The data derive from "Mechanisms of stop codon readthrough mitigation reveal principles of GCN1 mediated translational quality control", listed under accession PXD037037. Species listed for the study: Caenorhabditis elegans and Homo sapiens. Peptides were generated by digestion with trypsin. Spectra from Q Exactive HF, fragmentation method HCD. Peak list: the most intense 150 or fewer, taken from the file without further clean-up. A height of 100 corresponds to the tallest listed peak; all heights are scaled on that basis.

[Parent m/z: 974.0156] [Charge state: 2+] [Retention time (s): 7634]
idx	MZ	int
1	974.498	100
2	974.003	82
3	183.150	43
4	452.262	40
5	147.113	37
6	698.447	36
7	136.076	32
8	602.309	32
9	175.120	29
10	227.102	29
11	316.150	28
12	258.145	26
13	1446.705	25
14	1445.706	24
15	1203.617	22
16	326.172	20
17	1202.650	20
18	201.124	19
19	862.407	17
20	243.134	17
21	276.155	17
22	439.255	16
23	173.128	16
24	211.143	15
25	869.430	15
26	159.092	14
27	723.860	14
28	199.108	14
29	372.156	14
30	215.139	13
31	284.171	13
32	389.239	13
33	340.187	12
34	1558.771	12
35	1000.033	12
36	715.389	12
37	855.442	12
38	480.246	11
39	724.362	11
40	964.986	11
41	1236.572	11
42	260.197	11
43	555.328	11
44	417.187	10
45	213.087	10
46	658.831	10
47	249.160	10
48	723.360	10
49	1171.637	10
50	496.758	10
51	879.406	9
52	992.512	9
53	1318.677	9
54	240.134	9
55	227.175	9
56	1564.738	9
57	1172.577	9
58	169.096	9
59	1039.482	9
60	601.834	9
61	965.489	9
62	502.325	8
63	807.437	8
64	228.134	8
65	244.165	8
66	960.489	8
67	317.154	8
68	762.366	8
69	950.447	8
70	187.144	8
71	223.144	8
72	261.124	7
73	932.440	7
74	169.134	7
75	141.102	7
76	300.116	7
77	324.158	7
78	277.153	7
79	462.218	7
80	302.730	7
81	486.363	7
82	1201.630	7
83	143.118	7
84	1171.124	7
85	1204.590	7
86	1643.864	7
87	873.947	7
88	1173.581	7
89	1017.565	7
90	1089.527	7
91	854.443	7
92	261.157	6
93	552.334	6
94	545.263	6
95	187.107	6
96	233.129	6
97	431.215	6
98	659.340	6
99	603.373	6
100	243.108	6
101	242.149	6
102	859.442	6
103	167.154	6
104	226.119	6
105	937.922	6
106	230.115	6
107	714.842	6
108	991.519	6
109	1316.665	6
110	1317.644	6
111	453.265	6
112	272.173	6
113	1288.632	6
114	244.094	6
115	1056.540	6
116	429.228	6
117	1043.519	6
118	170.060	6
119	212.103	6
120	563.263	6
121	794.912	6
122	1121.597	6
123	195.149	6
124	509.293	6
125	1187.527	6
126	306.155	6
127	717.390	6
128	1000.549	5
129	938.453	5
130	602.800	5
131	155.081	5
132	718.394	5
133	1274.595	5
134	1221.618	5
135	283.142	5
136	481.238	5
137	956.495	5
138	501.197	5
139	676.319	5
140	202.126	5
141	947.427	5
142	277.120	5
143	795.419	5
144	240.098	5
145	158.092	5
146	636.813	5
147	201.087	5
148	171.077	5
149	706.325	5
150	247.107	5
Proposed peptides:
* FRELNSDLNNLELLEK 99%
Mods: none
Chemical formula: C85H139N23O29
Monoisotopic mass: 1946.0109 Da
Mass error: +2.9 ppm
Bond coverage: 8 of 15
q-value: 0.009
Protein match: Histidine--tRNA ligase (hars-1, P34183)
Location: 280-295
Species: Caenorhabditis elegans
Residues the ladder does not order: F1-R2, E3-D7, L8-N9, N10-L11
Fragment ions: {"147.11": "y1", "258.15": "y2-H2O", "1446.71": "b12 isotope", "1445.71": "b12", "862.41": "b7", "276.16": "y2", "723.86": "b12 2+ isotope", "389.24": "y3", "1558.77": "b13", "724.36": "b12 2+ 2nd isotope", "658.83": "b11 2+", "723.36": "b12 2+", "502.33": "y4", "1643.86": "y14", "1089.53": "b9", "545.26": "b9 2+", "714.84": "b12-NH3 2+", "1316.67": "b11"}